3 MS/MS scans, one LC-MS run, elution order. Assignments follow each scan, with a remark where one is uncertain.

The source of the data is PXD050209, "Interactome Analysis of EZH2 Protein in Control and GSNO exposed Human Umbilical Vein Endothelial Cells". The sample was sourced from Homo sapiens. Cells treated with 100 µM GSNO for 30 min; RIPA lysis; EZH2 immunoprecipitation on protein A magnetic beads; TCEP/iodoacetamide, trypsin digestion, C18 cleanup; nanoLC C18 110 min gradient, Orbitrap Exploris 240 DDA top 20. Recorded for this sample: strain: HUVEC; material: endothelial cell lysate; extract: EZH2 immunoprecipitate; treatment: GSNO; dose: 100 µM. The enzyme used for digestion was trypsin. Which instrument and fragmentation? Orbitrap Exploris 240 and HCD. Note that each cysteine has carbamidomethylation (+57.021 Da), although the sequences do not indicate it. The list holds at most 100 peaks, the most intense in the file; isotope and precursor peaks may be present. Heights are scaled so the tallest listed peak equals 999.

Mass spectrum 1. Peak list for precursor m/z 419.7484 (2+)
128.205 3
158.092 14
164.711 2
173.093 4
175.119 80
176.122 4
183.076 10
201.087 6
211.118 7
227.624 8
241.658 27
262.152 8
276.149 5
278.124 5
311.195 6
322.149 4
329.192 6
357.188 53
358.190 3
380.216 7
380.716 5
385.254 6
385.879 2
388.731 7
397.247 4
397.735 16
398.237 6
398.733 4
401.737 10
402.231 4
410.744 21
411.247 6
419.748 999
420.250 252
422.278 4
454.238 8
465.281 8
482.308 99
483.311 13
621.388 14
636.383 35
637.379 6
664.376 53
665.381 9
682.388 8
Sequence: [+27.9949]-TARPPLR (highly likely)
Modifications: formylation on the N-terminus | Molecular formula: C36H63N13O10 | Backbone bonds with an ion: 5 of 6 | Order not fixed by the main ion series: T1-A2
Interpreted peaks: 419.748: precursor^2, 420.250: precursor^2 isotope, 482.308: y4, 175.119: y1, 664.376: b6, 357.188: b3, 636.383: a6, 241.658: y4^2, 410.744: precursor-18^2, 158.092: y1-17, 621.388: y5-17, 483.311: y4 isotope, 183.076: b2-18, 665.381: b6 isotope, 465.281: y4-17, 227.624: b4^2, 454.238: b4, 329.192: a3, 311.195: y5-17^2, 385.254: y3, 411.247: precursor-18^2 isotope, 201.087: b2, 276.149: b5^2, 173.093: a2, 176.122: y1 isotope, 358.190: b3 isotope

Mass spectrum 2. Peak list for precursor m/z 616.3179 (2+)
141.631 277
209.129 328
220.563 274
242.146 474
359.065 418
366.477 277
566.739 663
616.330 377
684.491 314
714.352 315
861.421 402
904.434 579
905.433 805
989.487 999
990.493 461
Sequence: no reliable match

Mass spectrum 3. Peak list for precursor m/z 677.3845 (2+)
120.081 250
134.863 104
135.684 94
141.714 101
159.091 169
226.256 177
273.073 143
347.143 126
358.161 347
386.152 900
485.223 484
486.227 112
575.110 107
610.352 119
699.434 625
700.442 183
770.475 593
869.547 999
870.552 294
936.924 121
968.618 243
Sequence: [+27.9949]-EDLVVAPAGITLK (about even)
Interpreted peaks: 869.547: y9, 386.152: b3, 699.434: y7, 770.475: y8, 485.223: b4, 358.161: a3, 870.552: y9 isotope, 968.618: y10, 700.442: y7 isotope, 273.073: b2, 486.227: b4 isotope